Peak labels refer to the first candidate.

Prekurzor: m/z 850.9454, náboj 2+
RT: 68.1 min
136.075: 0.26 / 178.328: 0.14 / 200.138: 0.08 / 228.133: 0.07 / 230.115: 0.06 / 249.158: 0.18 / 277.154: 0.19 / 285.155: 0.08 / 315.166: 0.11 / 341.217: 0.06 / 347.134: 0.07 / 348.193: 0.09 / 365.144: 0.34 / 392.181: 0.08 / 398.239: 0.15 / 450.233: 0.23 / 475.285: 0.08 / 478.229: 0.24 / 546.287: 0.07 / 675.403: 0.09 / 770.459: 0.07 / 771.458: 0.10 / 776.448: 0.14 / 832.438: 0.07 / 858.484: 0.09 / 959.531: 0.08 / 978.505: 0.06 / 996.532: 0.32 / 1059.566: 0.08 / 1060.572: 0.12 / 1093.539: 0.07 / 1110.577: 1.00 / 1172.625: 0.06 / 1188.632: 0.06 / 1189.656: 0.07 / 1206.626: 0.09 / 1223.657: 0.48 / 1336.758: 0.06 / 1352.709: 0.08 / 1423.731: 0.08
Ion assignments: 136.075: imm(Y); 200.138: int NL-CO; 228.133: int NL; 285.155: int ING; 315.166: int SNL; 341.217: int NLI; 347.134: b(3)-H2O; 365.144: b(3); 398.239: int LING; 450.233: a(4); 475.285: y(4); 478.229: b(4); 675.403: y(6); 776.448: y(7); 996.532: y(9); 1093.539: y(10)-NH3; 1110.577: y(10); 1206.626: y(11)-NH3; 1223.657: y(11)
Candidate: YSNLINGYTSLNLTK [99%]
Elemental formula: C76H121N19O25 | Theoretical neutral mass: 1699.8781 Da | Intensity explained: 68% | Backbone bonds with an ion: 7 of 14 | Observed mass: 1699.876 Da

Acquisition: Species in the dataset: Yarrowia lipolytica and Rhodotorula toruloides. Enzyme used for proteolysis: trypsin. Ion dissociation was performed by HCD.